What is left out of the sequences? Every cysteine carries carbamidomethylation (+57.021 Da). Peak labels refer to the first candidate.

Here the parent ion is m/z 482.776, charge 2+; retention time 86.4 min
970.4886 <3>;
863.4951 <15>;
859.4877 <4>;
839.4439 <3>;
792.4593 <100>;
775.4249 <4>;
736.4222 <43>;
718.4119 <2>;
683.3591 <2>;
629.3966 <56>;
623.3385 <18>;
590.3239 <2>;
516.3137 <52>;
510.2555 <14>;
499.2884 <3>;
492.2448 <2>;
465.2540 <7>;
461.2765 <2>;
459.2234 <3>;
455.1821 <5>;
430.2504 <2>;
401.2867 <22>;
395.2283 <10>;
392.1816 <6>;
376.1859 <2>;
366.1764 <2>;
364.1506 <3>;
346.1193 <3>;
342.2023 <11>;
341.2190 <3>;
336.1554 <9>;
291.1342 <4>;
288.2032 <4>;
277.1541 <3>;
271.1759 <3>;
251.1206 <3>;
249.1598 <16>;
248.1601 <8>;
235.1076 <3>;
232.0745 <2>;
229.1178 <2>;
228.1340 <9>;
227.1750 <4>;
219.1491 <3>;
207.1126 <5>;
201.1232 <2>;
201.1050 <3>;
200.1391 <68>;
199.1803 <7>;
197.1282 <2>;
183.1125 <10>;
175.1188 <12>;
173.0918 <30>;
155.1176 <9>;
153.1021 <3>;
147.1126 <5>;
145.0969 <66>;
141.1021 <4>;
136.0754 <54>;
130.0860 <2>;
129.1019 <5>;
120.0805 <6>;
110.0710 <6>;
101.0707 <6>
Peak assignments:
175.1188,y1 +R
288.2032,y2 +L
401.2867,y3 +L
516.3137,y4 +D
629.3966,y5 +L
792.4593,y6 +Y
863.4951,y7 +A
173.0918,b2 +TA
336.1554,b3 +Y
271.1759,y2-NH3
499.2884,y4-NH3
145.0969,a2
199.1803,internal-LL-CO
201.1232,internal-LD-CO
207.1126,internal-AY-CO
227.1750,internal-LL
229.1178,internal-LD
235.1076,internal-AY
249.1598,internal-YL-CO
277.1541,internal-YL
342.2023,internal-LDL
392.1816,internal-YLD
136.0754,immonium Y
Sequence: TAYLDLLR
Estimated probability: 99%
Formula: C44H73N11O13; Calculated mass: 963.5389 Da; Explained intensity: 62%; Bond coverage: 7 of 7; Protein match: Peroxisomal acyl-coenzyme A oxidase 2 (ACOX2, Q99424); Protein positions: 607-614; Taxon: Homo sapiens; Observed mass: 963.537 Da; Order not shown by the fragments: none
Probable co-eluting peptide: NILIDFTK, charge 2, m/z 482.28; its peaks: y1 147.1126, b2 228.1340, y2 248.1601, b3 341.2190, y3 395.2283, y4 510.2555, y5 623.3385, y6 736.4222

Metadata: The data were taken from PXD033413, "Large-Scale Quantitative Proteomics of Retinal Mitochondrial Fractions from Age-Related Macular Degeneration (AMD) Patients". The sample comes from Homo sapiens. The peptides come from proteins digested with trypsin. The instrument used was Orbitrap Fusion Lumos.